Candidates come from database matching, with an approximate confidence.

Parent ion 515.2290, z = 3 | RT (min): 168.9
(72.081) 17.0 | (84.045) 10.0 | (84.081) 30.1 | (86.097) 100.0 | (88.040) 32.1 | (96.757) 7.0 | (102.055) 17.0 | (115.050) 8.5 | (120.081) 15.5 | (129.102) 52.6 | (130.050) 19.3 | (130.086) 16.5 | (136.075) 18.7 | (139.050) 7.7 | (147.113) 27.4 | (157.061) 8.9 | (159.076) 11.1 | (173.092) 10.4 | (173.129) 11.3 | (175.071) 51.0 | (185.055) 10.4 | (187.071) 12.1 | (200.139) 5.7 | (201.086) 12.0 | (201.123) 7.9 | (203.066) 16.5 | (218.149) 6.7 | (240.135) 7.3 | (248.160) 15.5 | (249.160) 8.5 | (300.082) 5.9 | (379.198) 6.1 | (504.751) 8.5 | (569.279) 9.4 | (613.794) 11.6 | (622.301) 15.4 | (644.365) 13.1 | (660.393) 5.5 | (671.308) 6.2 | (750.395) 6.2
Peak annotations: {"147.113": "y1", "248.160": "y2", "379.198": "y3", "622.301": "y5", "750.395": "y6", "613.794": "y10^2", "671.308": "y11^2", "203.066": "b2", "129.102": "y1-H2O", "130.086": "y1-NH3", "504.751": "y8-H2O^2", "185.055": "b2-H2O", "300.082": "b3-H2O", "88.040": "a1", "175.071": "a2", "84.045": "Imm-E-H2O", "84.081": "Imm-K-NH3", "102.055": "Imm-E", "120.081": "Imm-F"}
Best candidate: DSDAEEFKGWMTK
Confidence: firm
PTMs: none
Formula: C67H98N16O24S
Calculated mass: 1542.6661 Da
Share of listed intensity explained: 53%
Bond coverage: 7 of 12
Source protein: Protein disulfide-isomerase (TRIADDRAFT_52862, B3RMN2)
Position in protein: 190-202
Measured neutral mass: 1542.665 Da
Residues whose order the peaks leave open: D1-S2, A4-F7, G9-W10

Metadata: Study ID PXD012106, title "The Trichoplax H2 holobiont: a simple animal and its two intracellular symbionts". The sample was obtained from Trichoplax sp. H2. The sample: material: whole animals. Enzyme used for proteolysis: trypsin. MS instrument: Q Exactive | fragmentation: HCD.